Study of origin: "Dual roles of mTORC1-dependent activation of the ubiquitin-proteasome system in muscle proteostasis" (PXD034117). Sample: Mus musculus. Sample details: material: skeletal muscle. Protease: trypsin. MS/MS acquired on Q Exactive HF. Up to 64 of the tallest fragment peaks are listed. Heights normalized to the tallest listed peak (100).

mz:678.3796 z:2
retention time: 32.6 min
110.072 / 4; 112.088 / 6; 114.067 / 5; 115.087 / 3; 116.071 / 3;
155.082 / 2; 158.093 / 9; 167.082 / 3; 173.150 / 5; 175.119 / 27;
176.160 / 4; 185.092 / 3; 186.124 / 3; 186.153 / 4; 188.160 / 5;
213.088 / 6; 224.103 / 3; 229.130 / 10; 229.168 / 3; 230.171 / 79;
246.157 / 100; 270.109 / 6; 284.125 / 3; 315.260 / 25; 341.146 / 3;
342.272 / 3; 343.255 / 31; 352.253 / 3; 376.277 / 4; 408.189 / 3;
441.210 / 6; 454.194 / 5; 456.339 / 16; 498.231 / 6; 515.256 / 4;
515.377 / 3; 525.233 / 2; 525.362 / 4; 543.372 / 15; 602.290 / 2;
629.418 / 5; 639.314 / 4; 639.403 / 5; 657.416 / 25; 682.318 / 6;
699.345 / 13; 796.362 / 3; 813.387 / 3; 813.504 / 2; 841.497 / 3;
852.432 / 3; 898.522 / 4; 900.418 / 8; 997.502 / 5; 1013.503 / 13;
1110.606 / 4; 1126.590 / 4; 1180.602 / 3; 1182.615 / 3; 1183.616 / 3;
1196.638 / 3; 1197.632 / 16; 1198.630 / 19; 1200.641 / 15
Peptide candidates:
1) [+229.1629]-ILSNPSGPDAR (prob. 99%)
PTMs: a TMT 6/10/11-plex tag on the N-terminus; Elemental formula: C55[13C]4H99N16[15N]O19; Calculated mass: 1354.7408 Da; Bond coverage: 9 of 10; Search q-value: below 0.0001; Order not shown by the fragments: P8-D9
Ion assignments:
mz,ion
175.119,y1
246.157,y2
515.256,y5
602.290,y6
699.345,y7
813.387,y8
900.418,y9
1013.503,y10
343.255,b1
456.339,b2
543.372,b3
657.416,b4
841.497,b6
898.522,b7
1110.606,b9
158.093,y1-NH3
229.130,y2-NH3
441.210,y4-NH3
498.231,y5-NH3
682.318,y7-NH3
796.362,y8-NH3
525.362,b3-H2O
639.403,b4-H2O
315.260,a1
515.377,a3
629.418,a4
813.504,a6
155.082,internal GP
167.082,internal PS-H2O
185.092,internal PS
213.088,internal PD
270.109,internal GPD
284.125,internal PDA
341.146,internal GPDA
454.194,internal PSGPD
525.233,internal PSGPDA
112.088,imm(R-NH3)
230.171,intact tag